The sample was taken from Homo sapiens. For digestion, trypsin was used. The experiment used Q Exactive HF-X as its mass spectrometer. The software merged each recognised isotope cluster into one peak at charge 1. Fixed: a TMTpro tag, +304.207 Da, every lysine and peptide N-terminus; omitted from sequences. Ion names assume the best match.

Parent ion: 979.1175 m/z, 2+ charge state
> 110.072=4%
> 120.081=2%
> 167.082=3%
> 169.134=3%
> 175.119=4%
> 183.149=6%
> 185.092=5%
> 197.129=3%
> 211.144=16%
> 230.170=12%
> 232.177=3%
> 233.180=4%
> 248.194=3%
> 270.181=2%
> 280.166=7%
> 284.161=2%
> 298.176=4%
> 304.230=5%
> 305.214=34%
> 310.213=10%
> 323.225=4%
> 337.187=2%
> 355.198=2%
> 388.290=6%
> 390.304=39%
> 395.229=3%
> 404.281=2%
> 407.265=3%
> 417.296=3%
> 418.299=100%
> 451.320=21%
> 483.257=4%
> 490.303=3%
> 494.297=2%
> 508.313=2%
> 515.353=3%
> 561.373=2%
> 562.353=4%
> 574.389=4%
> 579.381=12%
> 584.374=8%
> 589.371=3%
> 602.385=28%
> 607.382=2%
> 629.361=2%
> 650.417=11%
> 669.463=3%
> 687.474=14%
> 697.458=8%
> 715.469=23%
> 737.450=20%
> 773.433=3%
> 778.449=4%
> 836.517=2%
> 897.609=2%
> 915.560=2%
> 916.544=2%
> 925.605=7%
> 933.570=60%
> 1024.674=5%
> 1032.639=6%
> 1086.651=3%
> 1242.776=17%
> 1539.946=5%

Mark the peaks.
167.08 int. PS-H2O | 169.13 int. VP-CO | 183.15 int. IP-CO | 185.09 int. PS | 197.13 int. VP | 211.14 int. IP | 280.17 int. PSI-H2O | 284.16 int. PVS | 298.18 int. PSI | 305.21 tag ion | 310.21 int. PLV | 355.20 int. PVSA | 390.30 a1 | 395.23 int. PSIP | 407.27 int. PLVP | 418.30 b1 | 451.32 y1 | 483.26 int. PVSAQ | 508.31 y7-NH3^2 | 515.35 b2 | 561.37 y2-H2O | 562.35 y2-NH3 | 574.39 a3 | 579.38 y2 | 584.37 b3-H2O | 602.39 b3 | 607.38 int. PSIPLV | 650.42 y3 | 687.47 a4 | 697.46 b4-H2O | 715.47 b4 | 737.45 y4 | 836.52 y5 | 897.61 a6 | 915.56 y6-H2O | 916.54 y6-NH3 | 925.61 b6 | 933.57 y6 | 1024.67 b7 | 1032.64 y7 | 1242.78 y9 | 1539.95 y12

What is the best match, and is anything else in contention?
LPSIPLVPVSAQK (confidence 99%)